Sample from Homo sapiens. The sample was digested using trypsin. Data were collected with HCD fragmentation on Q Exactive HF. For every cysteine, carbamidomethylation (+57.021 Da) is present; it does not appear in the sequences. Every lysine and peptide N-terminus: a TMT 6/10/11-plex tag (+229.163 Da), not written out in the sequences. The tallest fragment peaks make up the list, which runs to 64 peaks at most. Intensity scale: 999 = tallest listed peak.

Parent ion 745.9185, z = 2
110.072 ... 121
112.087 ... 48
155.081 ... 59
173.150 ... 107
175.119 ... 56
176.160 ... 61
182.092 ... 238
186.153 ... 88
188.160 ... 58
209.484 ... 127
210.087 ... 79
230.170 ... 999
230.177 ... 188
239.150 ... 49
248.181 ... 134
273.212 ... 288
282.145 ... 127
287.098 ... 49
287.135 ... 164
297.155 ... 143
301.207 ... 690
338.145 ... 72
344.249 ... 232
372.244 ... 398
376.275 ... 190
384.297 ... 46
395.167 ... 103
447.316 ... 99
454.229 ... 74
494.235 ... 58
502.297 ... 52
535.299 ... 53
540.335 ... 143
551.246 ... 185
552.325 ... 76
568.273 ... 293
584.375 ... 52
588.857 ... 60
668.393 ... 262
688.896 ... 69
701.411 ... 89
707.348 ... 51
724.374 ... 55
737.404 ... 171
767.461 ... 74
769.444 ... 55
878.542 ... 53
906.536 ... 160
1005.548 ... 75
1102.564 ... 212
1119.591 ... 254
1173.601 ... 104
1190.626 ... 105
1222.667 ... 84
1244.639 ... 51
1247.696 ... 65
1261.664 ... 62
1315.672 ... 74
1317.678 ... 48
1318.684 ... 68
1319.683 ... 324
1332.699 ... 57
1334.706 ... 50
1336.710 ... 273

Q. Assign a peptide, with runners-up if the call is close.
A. AAPAQVRPPSPGN
How sure: 0.99
Close rivals: -

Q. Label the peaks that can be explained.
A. {"R-NH3 immonium": 112.087, "PG internal": 155.081, "whole tag": 230.170, "a(1)+": 273.212, "PPS internal": 282.145, "y(3)+": 287.135, "PAQ internal": 297.155, "b(1)+": 301.207, "a(2)+": 344.249, "b(2)+": 372.244, "b(8)-NH3++": 502.297, "b(4)+": 540.335, "y(6)-NH3+": 551.246, "PAQVR internal": 552.325, "y(6)+": 568.273, "b(5)+": 668.393, "y(7)-NH3+": 707.348, "y(7)+": 724.374, "prec-NH3++": 737.404, "b(6)+": 767.461, "b(7)-NH3+": 906.536, "y(11)-NH3+": 1102.564, "y(11)+": 1119.591, "y(12)-NH3+": 1173.601, "y(12)+": 1190.626}

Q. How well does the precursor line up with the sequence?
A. The theoretical m/z is 745.9175, which gives an error of +1.4 ppm.

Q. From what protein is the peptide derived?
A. Ensconsin (MAP7, Q14244), residues 356 to 368.

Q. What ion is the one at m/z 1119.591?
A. The m/z 1119.591 peak is y(11)+, meaning the last 11 residues (PAQVRPPSPGN), charge 1+.